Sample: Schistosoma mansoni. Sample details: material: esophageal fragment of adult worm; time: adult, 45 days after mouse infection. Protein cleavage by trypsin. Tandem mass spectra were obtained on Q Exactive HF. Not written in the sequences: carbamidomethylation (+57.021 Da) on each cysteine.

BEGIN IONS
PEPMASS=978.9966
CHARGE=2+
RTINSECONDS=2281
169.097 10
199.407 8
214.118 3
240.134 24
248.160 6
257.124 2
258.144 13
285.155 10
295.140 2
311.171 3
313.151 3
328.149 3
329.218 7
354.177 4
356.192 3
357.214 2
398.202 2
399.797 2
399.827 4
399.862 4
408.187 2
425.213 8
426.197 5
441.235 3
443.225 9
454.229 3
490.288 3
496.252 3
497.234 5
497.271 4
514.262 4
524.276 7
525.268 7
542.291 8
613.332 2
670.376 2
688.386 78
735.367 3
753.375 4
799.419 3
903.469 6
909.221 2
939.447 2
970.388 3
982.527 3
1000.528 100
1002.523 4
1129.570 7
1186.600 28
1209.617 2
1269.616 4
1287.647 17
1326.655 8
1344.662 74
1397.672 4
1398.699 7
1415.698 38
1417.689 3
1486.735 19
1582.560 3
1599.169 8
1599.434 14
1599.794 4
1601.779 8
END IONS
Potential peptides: {"VSAVNAAGTGEPSQPTELTK": "99%"}
Modified residues: none; Elemental formula: C82H137N23O32; Precursor mass error: -0.7 ppm; Matched intensity: 80%; Bonds covered: 13 of 19; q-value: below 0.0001; Residues the ladder does not order: V1-A3, S13-Q14, P15-T16, E17-L18, T19-K20
Matched peaks:
b2-H2O+ 169.097
int. VN 214.118
b3-H2O+ 240.134
y2+ 248.160
int. NAA 257.124
b3+ 258.144
int. AVN 285.155
int. PSQ-H2O 295.140
int. PSQ 313.151
int. PTE 328.149
a4+ 329.218
int. AVNA 356.192
b4+ 357.214
int. PTEL 441.235
b5-NH3+ 454.229
y4+ 490.288
b6-H2O+ 524.276
b6-NH3+ 525.268
b6+ 542.291
b7+ 613.332
y6-H2O+ 670.376
y6+ 688.386
y15-NH3++ 735.367
y7-NH3+ 799.419
y8+ 903.469
b11-H2O+ 939.447
y9-H2O+ 982.527
y9+ 1000.528
y10+ 1129.570
y11+ 1186.600
b14+ 1269.616
y12+ 1287.647
y13-H2O+ 1326.655
y13+ 1344.662
y14-H2O+ 1397.672
y14+ 1415.698
y15+ 1486.735